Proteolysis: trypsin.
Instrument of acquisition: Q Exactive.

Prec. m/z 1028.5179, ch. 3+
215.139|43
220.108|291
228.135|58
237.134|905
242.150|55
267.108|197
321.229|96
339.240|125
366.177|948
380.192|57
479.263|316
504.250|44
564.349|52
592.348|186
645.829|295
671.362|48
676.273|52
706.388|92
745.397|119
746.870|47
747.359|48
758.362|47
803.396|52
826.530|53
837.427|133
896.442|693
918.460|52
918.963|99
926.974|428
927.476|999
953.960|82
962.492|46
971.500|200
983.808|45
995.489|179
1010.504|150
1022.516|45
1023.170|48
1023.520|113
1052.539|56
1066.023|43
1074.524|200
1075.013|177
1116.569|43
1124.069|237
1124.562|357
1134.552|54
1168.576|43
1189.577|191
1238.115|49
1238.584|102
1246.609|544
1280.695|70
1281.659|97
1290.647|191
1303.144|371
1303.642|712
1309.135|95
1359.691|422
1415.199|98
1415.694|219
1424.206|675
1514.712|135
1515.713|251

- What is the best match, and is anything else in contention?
  - VHELLNMVQLDWLSDRYPEQLSGGQR (almost certain)

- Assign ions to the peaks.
  int LN at 228.14, b2 at 237.13, int QL at 242.15, int HE at 267.11, b3 at 366.18, int HEL at 380.19, b4 at 479.26, y5 at 504.25, a5 at 564.35, b5 at 592.35, y11(2+) at 645.83, b6 at 706.39, y7 at 745.40, y13(2+) at 746.87, y14(2+) at 803.40, b7 at 837.43, y15(2+) at 896.44, y16(2+) at 953.96, y9 at 971.50, y25(3+) at 995.49, y17(2+) at 1010.50, prec-18(3+) at 1022.52, y18-17(2+) at 1066.02, y18(2+) at 1074.52, y19(2+) at 1124.07, y19(2+)+i at 1124.56, y10 at 1134.55, y20(2+) at 1189.58, y21(2+) at 1246.61, b21-18(2+) at 1281.66, y11 at 1290.65, y22(2+) at 1303.14, y22(2+)+i at 1303.64, y23(2+) at 1359.69, y24-18(2+) at 1415.20, y24-17(2+) at 1415.69, y24(2+) at 1424.21